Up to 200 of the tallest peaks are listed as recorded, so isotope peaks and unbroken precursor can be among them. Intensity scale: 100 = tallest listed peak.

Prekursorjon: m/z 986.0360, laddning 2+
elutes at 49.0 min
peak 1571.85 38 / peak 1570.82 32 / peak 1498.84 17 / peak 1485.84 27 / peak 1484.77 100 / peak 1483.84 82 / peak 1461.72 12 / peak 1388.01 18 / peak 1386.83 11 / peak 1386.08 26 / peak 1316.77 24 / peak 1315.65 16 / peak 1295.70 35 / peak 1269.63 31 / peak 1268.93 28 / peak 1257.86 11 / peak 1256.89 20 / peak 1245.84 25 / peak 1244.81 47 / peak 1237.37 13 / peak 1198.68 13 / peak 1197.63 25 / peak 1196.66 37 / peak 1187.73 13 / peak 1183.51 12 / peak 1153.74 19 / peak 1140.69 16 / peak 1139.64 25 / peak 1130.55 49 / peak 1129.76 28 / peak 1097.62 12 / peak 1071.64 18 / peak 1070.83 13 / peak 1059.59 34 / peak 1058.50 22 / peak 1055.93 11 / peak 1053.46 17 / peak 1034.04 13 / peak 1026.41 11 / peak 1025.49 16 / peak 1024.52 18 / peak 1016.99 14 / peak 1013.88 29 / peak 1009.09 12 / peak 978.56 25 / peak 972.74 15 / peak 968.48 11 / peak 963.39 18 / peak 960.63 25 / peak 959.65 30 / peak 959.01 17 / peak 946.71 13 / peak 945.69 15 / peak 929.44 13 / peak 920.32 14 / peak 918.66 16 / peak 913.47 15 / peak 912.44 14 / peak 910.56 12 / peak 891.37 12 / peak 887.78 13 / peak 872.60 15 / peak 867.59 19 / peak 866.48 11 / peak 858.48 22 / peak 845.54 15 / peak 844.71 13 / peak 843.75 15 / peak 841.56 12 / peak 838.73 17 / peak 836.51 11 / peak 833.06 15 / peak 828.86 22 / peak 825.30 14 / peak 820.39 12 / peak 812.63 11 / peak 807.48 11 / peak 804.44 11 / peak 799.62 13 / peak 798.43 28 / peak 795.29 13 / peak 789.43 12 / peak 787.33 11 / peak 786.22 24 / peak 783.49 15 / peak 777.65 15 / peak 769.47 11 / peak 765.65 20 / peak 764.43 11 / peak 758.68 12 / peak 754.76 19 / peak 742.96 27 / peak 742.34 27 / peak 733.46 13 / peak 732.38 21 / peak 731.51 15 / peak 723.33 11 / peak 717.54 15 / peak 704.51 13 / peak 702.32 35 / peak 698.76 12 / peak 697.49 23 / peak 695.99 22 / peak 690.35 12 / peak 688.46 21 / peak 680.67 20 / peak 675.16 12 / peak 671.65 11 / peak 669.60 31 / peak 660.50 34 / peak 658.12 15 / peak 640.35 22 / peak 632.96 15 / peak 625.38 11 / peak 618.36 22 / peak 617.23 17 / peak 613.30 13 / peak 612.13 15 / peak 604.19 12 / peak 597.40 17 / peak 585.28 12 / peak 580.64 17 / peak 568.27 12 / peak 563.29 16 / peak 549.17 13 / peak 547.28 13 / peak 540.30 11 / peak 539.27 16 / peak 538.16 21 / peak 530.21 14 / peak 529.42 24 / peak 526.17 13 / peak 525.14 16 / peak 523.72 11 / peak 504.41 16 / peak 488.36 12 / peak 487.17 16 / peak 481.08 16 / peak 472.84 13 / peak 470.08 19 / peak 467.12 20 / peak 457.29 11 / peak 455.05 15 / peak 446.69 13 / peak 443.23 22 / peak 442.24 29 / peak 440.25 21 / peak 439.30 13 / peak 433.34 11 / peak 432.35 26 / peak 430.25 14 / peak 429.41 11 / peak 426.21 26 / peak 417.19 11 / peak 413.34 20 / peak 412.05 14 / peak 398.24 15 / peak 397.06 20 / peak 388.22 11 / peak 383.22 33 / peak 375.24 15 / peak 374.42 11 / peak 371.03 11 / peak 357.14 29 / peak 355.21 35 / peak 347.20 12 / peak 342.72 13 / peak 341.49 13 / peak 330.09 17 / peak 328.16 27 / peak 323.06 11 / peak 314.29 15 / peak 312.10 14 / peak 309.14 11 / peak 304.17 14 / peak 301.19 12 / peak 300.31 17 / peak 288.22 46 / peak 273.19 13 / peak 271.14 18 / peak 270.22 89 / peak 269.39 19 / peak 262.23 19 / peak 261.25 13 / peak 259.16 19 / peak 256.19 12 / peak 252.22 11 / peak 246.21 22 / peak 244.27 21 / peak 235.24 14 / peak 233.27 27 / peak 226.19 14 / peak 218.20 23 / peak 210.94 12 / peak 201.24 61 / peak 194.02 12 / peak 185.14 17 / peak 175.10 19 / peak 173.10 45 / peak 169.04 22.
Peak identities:
a2	173.10
b2	201.24
y2	246.21
b3-H2O	270.22
b3	288.22
y4	432.35
b5	488.36
y5-H2O	529.42
y6	660.50
y7	731.51
b10	913.47
y9	959.65
y11	1129.76
y12	1244.81
y12 M+1	1245.84
y14	1386.83
y15	1483.84
y16	1570.82
y16 M+1	1571.85
Potential peptides:
* SLSISPAADAVDLALDSVVK [99%]
Mods: none
Chemical formula: C86H147N21O31
Calculated mass: 1970.0572 Da
Precursor error: +0.1 ppm
Backbone bonds with an ion: 13 of 19
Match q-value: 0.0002
Neutral mass: 1970.057 Da
Residues the ladder does not order: S1-L2, D12-L13, L15-D16, S17-V18, V19-K20

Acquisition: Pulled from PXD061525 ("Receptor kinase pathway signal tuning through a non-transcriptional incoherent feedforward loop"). The sample material stems from Arabidopsis thaliana. Sample details: treatment: mock; material: seedlings; time: 2 h treatment; extract: anti-GFP immunoprecipitate, MAKR5 gel band 60-100 kDa. The enzyme used for digestion was trypsin. The instrument in this experiment was Orbitrap Fusion. The fragment scans are low resolution (about ±0.5 m/z).